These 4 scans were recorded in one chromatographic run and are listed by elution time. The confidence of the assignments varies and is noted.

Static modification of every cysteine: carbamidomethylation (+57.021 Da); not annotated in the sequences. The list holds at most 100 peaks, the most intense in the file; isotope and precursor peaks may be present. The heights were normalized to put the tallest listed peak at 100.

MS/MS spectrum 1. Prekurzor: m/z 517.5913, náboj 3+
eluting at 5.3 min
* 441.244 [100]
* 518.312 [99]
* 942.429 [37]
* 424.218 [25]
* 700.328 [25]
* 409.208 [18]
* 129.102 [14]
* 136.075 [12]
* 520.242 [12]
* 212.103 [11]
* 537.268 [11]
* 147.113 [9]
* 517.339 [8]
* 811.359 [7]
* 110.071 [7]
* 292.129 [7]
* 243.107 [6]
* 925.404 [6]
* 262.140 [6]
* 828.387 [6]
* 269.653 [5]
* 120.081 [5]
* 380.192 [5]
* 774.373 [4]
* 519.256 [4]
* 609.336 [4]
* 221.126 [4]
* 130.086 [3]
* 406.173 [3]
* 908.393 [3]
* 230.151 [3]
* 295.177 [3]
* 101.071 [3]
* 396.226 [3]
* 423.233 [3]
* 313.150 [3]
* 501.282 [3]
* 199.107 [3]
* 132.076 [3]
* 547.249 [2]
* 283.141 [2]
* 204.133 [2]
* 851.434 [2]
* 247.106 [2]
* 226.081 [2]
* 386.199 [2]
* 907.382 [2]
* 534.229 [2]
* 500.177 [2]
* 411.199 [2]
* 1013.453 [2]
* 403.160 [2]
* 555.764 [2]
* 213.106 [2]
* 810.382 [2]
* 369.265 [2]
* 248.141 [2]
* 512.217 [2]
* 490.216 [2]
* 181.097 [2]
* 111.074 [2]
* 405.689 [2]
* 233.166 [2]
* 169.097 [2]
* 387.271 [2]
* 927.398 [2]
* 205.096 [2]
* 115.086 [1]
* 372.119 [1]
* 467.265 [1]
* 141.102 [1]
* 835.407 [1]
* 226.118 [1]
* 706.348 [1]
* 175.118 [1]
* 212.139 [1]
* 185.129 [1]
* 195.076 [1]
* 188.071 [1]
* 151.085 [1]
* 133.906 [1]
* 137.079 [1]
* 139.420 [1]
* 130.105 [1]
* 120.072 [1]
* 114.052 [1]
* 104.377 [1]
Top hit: KTPNPANQYQFDK
Chance of being right: 99%
Calculated mass: 1549.7525 Da; Matched intensity: 68%
Marked peaks: Imm-Q (101.071), Imm-F (120.081), y1-H2O (129.102), y1-NH3 (130.086), y1-H2O 13C (130.105), Imm-Y (136.075), Imm-Y 13C (137.079), int(PA-CO) (141.102), y1 (147.113), int(PA) (169.097), int(TP-H2O) (181.097), int(TP) (199.107), int(PN) (212.103), b2-H2O (212.139), int(PN) 13C (213.106), b4^2 (221.126), b2 (230.151), int(NQ) (243.107), y2 (262.140), b5^2 (269.653), int(NPA) (283.141), int(QY) (292.129), int(TPN) (313.150), int(PNPA) (380.192), y6-H2O^2 (405.689), int(NQY) (406.173), y3 (409.208), int(PANQ) (411.199), b4-H2O (423.233), b4-NH3 (424.218), b4 (441.244), y4-H2O (519.256), y4-NH3 (520.242), int(NQYQ) (534.229), y4 (537.268), y9-NH3^2 (547.249), y9^2 (555.764), b6 (609.336), y5 (700.328), b7-NH3 (706.348), y6-H2O (810.382), y6-NH3 (811.359), y6 (828.387), b8 (851.434), y7-NH3 (925.404), y7 (942.429)

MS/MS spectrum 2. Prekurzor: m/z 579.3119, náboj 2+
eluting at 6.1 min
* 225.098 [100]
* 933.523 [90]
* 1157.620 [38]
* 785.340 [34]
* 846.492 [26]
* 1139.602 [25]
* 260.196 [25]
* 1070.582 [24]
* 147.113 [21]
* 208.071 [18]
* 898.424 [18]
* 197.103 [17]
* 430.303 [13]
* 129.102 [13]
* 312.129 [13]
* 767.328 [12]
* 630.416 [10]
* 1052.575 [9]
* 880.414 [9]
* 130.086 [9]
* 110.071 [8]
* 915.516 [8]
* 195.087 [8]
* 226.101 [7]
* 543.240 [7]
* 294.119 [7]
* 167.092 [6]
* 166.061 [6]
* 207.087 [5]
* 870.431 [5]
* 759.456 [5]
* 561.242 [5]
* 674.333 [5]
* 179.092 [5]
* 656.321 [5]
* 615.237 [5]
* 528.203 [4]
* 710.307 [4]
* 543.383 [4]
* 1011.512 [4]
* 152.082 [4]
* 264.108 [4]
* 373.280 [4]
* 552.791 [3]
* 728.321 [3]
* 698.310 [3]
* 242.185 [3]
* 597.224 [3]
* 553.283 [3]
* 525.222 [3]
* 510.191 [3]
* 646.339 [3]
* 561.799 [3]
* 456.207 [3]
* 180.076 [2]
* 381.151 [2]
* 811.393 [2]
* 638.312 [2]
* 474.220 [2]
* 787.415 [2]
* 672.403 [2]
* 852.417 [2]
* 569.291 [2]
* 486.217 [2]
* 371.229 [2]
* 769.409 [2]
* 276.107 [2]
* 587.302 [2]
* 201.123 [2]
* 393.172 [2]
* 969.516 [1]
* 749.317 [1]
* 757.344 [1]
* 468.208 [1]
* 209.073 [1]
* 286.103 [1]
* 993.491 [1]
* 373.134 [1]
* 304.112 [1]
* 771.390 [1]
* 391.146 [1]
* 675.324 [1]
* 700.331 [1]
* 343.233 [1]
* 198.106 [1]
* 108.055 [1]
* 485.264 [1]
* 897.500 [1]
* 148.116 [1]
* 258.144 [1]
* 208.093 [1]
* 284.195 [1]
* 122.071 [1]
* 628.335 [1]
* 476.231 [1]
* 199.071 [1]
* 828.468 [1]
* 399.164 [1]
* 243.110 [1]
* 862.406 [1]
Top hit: SHSSESLGILK
Chance of being right: 99%
Calculated mass: 1156.6088 Da; Matched intensity: 78%
Marked peaks: Imm-H (110.071), y1-H2O (129.102), y1-NH3 (130.086), y1 (147.113), y1 13C (148.116), a2 (197.103), a2 13C (198.106), int(SL) (201.123), b2-H2O (207.087), b2-H2O 13C (208.093), b2 (225.098), b2 13C (226.101), y2-H2O (242.185), int(SLG) (258.144), y2 (260.196), int(LGI) (284.195), int(SSE-H2O) (286.103), b3-H2O (294.119), int(SSE) (304.112), b3 (312.129), y7-H2O^2 (371.229), y3 (373.280), b4-H2O (381.151), int(SSES) (391.146), b8^2 (393.172), b4 (399.164), y4 (430.303), b5-H2O (510.191), b5 (528.203), y5 (543.383), b6-H2O (597.224), b6 (615.237), y6 (630.416), b7-H2O (710.307), b7 (728.321), a8 (757.344), y7 (759.456), b8-H2O (767.328), b8 (785.340), y8 (846.492), a9 (870.431), b9-H2O (880.414), b9 (898.424), y9-H2O (915.516), y9 (933.523), b10-H2O (993.491), b10 (1011.512), y10-H2O (1052.575), y10 (1070.582), parent (1157.620)

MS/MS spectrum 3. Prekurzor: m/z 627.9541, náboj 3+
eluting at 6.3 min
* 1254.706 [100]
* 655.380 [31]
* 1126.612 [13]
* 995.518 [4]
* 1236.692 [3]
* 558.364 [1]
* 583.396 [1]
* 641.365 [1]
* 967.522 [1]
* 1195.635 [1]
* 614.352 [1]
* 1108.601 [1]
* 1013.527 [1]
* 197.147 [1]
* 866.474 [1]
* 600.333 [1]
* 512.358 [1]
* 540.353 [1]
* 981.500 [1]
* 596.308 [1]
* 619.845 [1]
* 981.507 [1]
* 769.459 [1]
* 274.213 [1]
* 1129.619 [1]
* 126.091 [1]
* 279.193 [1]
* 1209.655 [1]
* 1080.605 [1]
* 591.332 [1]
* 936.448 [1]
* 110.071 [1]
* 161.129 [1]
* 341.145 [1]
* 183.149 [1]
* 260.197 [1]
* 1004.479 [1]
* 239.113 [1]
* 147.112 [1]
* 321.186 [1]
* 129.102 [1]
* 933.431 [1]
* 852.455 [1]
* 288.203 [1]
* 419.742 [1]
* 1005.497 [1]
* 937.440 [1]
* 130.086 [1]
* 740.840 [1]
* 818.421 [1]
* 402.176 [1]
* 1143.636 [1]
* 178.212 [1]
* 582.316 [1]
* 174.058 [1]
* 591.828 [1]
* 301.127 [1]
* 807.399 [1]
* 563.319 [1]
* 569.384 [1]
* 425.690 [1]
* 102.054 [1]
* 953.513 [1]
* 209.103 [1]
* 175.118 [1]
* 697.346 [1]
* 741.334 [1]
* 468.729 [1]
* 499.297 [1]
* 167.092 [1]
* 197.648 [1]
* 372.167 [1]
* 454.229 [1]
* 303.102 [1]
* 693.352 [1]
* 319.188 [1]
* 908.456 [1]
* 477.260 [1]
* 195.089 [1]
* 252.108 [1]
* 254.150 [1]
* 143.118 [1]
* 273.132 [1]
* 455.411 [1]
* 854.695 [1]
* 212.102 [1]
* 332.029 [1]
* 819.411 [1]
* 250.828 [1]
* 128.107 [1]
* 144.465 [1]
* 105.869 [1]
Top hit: THYHAMHADCLQELR
Chance of being right: 60%
Marked peaks: Imm-E (102.054), Imm-H (110.071), y1 (175.118), b2 (239.113), y2 (288.203), y5-NH3^2 (321.186), b3 (402.176), y5-NH3 (641.365), y12^2 (740.840), y6 (818.421), y7 (933.431), y8 (1004.479)

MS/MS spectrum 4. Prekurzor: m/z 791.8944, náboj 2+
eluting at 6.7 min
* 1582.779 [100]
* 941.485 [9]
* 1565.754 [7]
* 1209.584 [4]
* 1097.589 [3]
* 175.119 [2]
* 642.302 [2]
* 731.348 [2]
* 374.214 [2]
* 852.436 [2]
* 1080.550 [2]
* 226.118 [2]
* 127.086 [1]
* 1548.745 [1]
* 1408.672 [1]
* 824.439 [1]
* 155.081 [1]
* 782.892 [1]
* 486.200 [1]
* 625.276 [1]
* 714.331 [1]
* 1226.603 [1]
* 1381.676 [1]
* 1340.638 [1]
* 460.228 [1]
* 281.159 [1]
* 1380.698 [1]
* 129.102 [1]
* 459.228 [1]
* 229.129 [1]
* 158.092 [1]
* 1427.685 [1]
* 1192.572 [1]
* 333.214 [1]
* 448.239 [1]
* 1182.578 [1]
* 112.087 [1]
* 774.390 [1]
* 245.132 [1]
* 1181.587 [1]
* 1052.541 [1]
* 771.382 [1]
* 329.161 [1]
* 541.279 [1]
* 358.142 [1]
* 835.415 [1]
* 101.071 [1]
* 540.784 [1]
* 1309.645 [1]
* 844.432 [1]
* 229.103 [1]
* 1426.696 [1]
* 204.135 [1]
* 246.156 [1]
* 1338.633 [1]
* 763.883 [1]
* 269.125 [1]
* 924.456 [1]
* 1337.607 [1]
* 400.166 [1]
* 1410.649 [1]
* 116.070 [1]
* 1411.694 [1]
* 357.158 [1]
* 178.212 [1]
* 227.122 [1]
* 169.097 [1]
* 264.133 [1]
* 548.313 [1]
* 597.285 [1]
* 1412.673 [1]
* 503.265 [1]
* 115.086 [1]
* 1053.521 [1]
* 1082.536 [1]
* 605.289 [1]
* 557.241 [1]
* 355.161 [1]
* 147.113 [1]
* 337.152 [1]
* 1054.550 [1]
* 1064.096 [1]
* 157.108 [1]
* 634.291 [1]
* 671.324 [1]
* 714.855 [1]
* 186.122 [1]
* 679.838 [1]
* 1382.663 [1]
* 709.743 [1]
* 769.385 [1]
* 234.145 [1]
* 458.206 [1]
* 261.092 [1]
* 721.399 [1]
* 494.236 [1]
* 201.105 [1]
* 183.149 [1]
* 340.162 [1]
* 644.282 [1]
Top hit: GPAMERPLPMEQAR
Chance of being right: 99%
Calculated mass: 1581.7756 Da; Matched intensity: 83%
Marked peaks: Imm-Q (101.071), Imm-R-NH3 (112.087), a2 (127.086), b2 (155.081), y1-H2O (157.108), y1-NH3 (158.092), y1 (175.119), b3 (226.118), b3 13C (227.122), y2-NH3 (229.129), y2 (246.156), b4 (357.158), int(PME) (358.142), y3 (374.214), a5 (458.206), b5 (486.200), y9-NH3^2 (540.784), int(PMEQA) (557.241), b11^2 (605.289), b6-NH3 (625.276), y5 (634.291), b6 (642.302), y12^2 (714.855), y6 (731.348), parent-H2O^2 (782.892), a8 (824.439), b8-NH3 (835.415), y7 (844.432), b8 (852.436), y8-NH3 (924.456), y8 (941.485), y9 (1097.589), b11 (1209.584), y11-NH3 (1340.638), b13 (1408.672), parent (1582.779)

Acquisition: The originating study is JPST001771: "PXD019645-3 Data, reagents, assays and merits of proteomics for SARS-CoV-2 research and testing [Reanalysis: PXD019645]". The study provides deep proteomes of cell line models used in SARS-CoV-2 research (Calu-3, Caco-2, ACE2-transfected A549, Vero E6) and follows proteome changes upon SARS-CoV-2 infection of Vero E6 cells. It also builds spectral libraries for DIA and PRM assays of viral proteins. The sample: material: cells. Protein digestion was performed with trypsin. Instrument for these spectra: Orbitrap Fusion Lumos.